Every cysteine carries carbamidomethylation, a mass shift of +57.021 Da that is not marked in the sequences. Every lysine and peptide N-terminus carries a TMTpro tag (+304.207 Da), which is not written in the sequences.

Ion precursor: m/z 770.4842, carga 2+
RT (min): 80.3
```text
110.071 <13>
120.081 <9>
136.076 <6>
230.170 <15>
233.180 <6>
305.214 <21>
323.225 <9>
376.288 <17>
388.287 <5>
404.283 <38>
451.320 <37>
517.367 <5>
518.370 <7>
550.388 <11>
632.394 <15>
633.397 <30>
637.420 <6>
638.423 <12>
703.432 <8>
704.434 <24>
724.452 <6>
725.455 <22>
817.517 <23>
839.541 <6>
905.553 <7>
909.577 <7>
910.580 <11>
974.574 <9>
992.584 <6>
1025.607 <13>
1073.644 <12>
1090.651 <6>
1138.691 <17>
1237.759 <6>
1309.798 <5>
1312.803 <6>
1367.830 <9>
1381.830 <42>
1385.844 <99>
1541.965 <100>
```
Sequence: VLDALSSVK
Certainty: 99%
Other candidates: none close
Modifications: only the fixed ones
Formula: C57[13C]14H124N12[15N]4O20
Monoisotopic mass: 1538.9529 Da
Matched intensity: 23%
Bonds covered: 8 of 8
Protein: Carbonic anhydrase 1 (Ca1, B0BNN3)
Position in protein: 161-169
Protein's organism: Rattus norvegicus
Stretches of unproven order: none
Peak assignments: whole tag at 305.214, a1 at 376.288, b1 at 404.283, y1 at 451.320, b2 at 517.367, y2 at 550.388, b3 at 632.394, y3 at 637.420, b4 at 703.432, y4 at 724.452

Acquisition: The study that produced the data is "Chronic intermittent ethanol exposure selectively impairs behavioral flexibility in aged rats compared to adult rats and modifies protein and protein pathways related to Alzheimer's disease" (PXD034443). The sample is from Rattus norvegicus. Sample conditions: material: hippocampus; time: young adult (8 weeks old at start); tmt mix: ethanol gavage and water gavage rats; fraction: 16. Proteolysis: trypsin. Data acquired on Q Exactive HF.